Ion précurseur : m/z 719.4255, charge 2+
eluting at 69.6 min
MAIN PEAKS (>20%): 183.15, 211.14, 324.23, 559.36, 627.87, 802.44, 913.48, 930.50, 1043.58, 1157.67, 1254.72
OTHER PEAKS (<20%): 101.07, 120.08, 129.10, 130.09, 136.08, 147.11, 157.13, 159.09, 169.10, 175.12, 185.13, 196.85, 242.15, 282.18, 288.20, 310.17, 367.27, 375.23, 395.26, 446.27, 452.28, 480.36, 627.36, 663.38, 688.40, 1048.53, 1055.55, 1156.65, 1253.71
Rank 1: IAPILQNELASLR, 0.99
PTMs: none
Calculated monoisotopic mass: 1436.8351 Da
Mass error: +0.9 ppm
Cleavages seen: 11 of 12
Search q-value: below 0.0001
From protein: tyrosinase (SMACR_01459, A0A8S8ZTB1)
Location: 302-314
Observed mass: 1436.836 Da
Interpreted peaks:
101.07 → imm Q
157.13 → a2
169.10 → internal AP
175.12 → y1
183.15 → internal PI-CO
185.13 → b2
211.14 → internal PI
242.15 → internal LQ
282.18 → b3
288.20 → y2
324.23 → internal PIL
367.27 → a4
375.23 → y3
395.26 → b4
446.27 → y4
452.28 → internal PILQ
559.36 → y5
627.36 → y11²⁺
688.40 → y6
802.44 → y7
930.50 → y8
1043.58 → y9

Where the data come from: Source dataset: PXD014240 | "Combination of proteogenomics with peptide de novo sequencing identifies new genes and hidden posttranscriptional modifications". This sample is of Sordaria macrospora origin. Conditions of this sample: strain: R19027 (wild type); genotype: wild type; genome: PRJNA391581; material: mycelium; time: 7 days; medium: BMM liquid medium; method: trypsin digestion, pH 8. Protease: trypsin.